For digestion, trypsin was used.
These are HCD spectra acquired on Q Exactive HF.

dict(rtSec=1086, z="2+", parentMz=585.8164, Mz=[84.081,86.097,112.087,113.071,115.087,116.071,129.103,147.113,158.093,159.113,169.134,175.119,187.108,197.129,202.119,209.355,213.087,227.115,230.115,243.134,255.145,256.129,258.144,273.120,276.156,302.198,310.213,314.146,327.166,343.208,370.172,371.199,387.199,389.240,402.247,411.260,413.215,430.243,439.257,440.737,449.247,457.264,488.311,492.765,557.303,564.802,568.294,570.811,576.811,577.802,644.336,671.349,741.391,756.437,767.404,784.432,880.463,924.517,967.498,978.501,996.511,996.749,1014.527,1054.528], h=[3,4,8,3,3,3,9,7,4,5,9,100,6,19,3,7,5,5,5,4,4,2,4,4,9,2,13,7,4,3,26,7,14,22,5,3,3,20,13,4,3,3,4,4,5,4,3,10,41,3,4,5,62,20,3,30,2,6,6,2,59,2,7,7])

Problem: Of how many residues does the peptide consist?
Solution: A total of 11 residues.

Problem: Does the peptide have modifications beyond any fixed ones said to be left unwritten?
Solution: No, there is none to report.

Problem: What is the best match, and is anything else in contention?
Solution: VSSRPSGIPDR
Assignment confidence: 99%

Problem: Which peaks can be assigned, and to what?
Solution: imm L/I = 86.097 | imm R-NH3 = 112.087 | y1-NH3 = 158.093 | a2 = 159.113 | y1 = 175.119 | b2 = 187.108 | int(PD) = 213.087 | b5-H2O(2+) = 255.145 | b3-H2O = 256.129 | int(SGI) = 258.144 | y2-NH3 = 273.120 | y3-NH3 = 370.172 | y7(2+) = 371.199 | y3 = 387.199 | a4 = 402.247 | b4-NH3 = 413.215 | b4 = 430.243 | y8-NH3(2+) = 440.737 | y8(2+) = 449.247 | y9(2+) = 492.765 | y5 = 557.303 | p-H2O(2+) = 576.811 | y6 = 644.336 | b7 = 671.349 | y7 = 741.391 | a8 = 756.437 | b8-NH3 = 767.404 | b8 = 784.432 | y8-NH3 = 880.463 | y9-NH3 = 967.498 | b10-H2O = 978.501 | b10 = 996.511 | y10-NH3 = 1054.528